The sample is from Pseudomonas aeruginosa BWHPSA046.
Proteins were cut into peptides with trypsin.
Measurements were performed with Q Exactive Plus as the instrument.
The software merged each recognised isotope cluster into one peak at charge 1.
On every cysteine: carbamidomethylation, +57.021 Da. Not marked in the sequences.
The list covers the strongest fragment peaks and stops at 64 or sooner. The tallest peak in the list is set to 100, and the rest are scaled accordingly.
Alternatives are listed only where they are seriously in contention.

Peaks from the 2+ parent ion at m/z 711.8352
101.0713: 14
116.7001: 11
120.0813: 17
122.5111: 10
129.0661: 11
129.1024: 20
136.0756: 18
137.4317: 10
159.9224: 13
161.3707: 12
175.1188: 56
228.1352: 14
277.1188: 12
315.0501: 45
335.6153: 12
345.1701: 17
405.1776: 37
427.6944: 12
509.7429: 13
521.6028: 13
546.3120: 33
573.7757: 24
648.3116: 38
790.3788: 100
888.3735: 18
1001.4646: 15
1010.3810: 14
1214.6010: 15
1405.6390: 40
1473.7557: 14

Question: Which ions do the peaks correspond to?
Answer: y1 +R (175.1188), y4 +SQR (546.3120), y6 +ED (790.3788), y8^2 +LD (509.7429), y9^2 +Q (573.7757), b2 +FE (277.1188), b3 +Q (405.1776), y7-NH3 (888.3735), y8-NH3 (1001.4646), Imm-Q (101.0713), Imm-F (120.0813)

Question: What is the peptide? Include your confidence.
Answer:
1) FEQLDEDSQRR (confidence 99%)

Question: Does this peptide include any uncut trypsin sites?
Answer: The sequence shows 1: after R10.

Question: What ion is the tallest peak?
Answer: Ion: y6. m/z: 790.3788. Corresponds to the last 6 residues (EDSQRR), charge 1+.

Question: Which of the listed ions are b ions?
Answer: b2 and b3.

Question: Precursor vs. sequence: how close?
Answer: Theoretical m/z = 711.8340, thus error = +1.6 ppm.